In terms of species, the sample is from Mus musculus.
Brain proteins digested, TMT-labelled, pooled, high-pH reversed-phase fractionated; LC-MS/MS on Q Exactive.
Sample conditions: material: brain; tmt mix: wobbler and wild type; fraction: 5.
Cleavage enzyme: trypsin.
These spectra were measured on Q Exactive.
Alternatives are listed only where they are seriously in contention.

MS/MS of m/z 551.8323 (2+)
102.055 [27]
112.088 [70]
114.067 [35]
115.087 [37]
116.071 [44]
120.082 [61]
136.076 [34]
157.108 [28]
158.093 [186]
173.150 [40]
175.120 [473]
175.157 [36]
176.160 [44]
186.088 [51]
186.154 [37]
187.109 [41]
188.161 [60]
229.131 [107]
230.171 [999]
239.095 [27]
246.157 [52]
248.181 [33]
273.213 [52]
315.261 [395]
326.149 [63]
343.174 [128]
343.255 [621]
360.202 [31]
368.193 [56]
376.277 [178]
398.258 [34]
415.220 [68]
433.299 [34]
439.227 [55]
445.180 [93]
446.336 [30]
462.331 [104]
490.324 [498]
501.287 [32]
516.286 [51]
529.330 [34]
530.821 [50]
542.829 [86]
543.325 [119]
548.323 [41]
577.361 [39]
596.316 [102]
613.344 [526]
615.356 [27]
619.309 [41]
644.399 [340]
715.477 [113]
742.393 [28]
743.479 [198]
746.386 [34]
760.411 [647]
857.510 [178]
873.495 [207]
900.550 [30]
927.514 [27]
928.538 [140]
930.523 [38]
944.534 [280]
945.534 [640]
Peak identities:
175.120	y1 +R
246.157	y2 +A
360.202	y3 +N
516.286	y5 +GV
613.344	y6 +P
760.411	y7 +F
343.255	b1 +[TMT6plex]-I
490.324	b2 +F
644.399	b4 +PG
857.510	b6 +VN
157.108	y1-H2O
158.093	y1-NH3
229.131	y2-NH3
343.174	y3-NH3
596.316	y6-NH3
315.261	a1
462.331	a2
542.829	p-H2O++
543.325	p-NH3++
186.088	int. NA
368.193	int. PGVN
112.088	imm. R-NH3
120.082	imm. F
230.171	intact tag
Plausible peptides:
1. [TMT6plex]-IFPGVNAR, 99%
Backbone bonds with an ion: 7 of 7 | Organism: Mus musculus | Observed mass: 1101.650 Da | Residues whose order the peaks leave open: none